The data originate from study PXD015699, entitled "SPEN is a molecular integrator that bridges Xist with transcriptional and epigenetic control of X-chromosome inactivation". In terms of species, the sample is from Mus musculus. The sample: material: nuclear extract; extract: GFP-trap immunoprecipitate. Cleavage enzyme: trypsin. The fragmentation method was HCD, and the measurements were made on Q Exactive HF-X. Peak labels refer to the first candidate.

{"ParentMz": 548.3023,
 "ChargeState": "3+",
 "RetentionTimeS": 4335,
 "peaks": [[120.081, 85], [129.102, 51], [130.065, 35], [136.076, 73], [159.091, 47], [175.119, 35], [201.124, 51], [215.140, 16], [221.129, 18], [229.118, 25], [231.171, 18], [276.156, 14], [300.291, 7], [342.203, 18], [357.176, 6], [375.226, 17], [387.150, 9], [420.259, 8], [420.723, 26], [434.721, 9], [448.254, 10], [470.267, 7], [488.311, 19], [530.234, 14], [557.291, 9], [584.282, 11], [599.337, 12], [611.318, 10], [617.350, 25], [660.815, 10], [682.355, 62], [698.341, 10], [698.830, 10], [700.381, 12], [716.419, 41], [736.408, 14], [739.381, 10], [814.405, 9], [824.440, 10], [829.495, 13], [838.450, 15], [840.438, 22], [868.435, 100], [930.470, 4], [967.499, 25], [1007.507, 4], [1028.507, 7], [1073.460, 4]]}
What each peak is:
y1-H2O	129.102
b2	201.124
y2	276.156
y3	375.226
y4	488.311
b5	557.291
y5-H2O	599.337
y5	617.350
y6	716.419
b7	814.405
y7	829.495
Peptide call: VTVQEEQIVELVEK
Certainty: 0.99
Lower-ranked matches: none
Modified residues: none | Chemical formula: C72H123N17O26 | Calculated monoisotopic mass: 1641.8825 Da | Intensity explained: 24% | Bonds covered: 8 of 13 | Measured neutral mass: 1641.885 Da